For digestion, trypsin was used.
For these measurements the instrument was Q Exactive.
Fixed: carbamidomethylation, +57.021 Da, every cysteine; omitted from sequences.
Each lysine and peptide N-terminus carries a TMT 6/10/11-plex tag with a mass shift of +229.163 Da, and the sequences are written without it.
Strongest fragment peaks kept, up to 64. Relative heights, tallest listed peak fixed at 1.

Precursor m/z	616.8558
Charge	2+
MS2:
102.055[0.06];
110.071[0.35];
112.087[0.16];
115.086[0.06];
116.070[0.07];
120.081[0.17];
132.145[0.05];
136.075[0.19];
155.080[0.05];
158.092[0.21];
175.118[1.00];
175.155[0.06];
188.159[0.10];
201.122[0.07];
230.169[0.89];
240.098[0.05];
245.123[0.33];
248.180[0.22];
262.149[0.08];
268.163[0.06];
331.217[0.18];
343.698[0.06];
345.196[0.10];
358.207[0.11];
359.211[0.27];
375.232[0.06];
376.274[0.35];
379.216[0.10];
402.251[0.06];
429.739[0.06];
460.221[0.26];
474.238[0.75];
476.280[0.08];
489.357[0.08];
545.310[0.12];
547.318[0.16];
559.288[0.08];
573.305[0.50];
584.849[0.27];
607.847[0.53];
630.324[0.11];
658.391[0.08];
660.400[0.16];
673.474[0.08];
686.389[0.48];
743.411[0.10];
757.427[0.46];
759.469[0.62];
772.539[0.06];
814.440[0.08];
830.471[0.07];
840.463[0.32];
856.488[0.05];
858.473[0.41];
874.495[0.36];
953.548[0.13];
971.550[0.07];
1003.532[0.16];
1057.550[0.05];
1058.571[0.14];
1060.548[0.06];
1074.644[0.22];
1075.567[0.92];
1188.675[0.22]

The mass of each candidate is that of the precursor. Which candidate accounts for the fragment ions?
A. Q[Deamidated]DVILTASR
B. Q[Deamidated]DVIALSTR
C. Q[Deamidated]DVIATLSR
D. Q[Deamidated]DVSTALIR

C

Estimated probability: 99%
Explained peaks: y1 (175.118); cleaved tag (230.169); b2 (474.238); y7 (759.469); prec-18^2 (607.847); b3 (573.305); b4 (686.389); b5 (757.427); b6 (858.473); y8 (874.495); y2-17 (245.123); b6-18 (840.463); b1 (359.211); y1-17 (158.092); a1 (331.217); imm R-17 (112.087); y6 (660.400); y5 (547.318); b7-18 (953.548); a3 (545.310); y3-17 (358.207); y2 (262.149); a4 (658.391); y4 (476.280); b7 (971.550); internal LS (201.122); y3 (375.232); y8-18 (856.488)